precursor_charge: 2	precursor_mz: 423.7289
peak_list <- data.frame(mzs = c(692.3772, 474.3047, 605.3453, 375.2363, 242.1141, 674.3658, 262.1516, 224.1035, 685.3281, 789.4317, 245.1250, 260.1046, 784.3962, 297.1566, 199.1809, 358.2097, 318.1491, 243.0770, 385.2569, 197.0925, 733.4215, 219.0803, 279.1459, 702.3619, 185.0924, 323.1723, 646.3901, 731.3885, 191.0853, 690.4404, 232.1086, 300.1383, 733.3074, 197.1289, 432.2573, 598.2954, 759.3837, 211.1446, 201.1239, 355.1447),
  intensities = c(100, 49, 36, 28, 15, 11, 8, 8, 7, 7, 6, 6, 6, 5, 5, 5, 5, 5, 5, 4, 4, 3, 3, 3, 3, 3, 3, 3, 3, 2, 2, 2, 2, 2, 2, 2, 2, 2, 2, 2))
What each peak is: 262.1516: y2; 375.2363: y3; 474.3047: y4; 605.3453: y5; 692.3772: y6; 789.4317: y7; 242.1141: b3; 245.1250: y2-NH3; 358.2097: y3-NH3; 674.3658: y6-H2O; 224.1035: b3-H2O; 355.1447: b4-H2O; 185.0924: int PS; 191.0853: int SM-CO; 201.1239: int LS; 219.0803: int SM; 300.1383: int SMV-H2O; 318.1491: int SMV
Leading candidate: GPSMVLSR
Posterior probability: 99%
Modified residues: none | Chemical formula: C35H63N11O11S | Mass error: +0.4 ppm | Explained intensity: 78% | Bond coverage: 6 of 7 | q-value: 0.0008 | Species: Saccharomyces cerevisiae | Observed mass: 845.443 Da

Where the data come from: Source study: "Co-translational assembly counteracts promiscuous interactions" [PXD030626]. Biological source: Saccharomyces cerevisiae. Protease used: trypsin. Run on Orbitrap Fusion Lumos. The software merged each recognised isotope cluster into one peak at charge 1.